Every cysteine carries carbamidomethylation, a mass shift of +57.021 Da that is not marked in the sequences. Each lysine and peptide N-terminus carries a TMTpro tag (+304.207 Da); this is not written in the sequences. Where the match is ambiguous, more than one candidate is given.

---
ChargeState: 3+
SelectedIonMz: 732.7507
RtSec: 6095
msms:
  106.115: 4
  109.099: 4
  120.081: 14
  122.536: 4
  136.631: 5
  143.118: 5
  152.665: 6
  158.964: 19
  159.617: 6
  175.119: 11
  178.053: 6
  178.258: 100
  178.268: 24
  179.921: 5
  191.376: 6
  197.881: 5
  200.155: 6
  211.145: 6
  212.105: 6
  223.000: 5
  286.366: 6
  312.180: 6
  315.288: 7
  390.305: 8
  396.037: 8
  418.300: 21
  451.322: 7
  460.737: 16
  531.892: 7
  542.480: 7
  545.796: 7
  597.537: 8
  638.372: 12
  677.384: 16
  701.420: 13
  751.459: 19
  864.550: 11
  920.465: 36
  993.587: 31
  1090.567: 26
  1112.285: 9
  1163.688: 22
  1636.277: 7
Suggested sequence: IGSDQDLGIELLNVLHR (99%)
Modifications: only the fixed ones | Elemental formula: C90[13C]7H163N25[15N]2O30 | Theoretical neutral mass: 2195.2235 Da | Mass error: +3.1 ppm | Matched intensity: 39% | Cleavages seen: 11 of 16 | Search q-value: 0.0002 | Protein: HEAT repeat-containing protein 5A (Heatr5a, Q5PRF0) | Protein positions: 1596-1612 | Species: Mus musculus | Residues the ladder does not order: G2-D4, Q5-D6, N13-L15
Explained peaks:
175.12 → y1+
312.18 → y2+
390.31 → a1+
418.30 → b1+
638.37 → y5+
677.38 → b4+
751.46 → y6+
864.55 → y7+
920.47 → b6+
993.59 → y8+
1090.57 → b8+
1163.69 → y10+

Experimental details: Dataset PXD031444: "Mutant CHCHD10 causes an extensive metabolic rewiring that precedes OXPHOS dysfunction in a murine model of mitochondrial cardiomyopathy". Species sampled: Mus musculus. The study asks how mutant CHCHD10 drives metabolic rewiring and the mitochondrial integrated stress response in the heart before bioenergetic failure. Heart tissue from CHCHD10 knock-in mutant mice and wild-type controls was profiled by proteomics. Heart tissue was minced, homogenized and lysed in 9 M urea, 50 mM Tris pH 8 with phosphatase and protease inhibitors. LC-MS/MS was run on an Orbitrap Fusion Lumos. Protease for the digest: trypsin. The peptide ions were fragmented by HCD; the mass spectrometer was Orbitrap Fusion Lumos.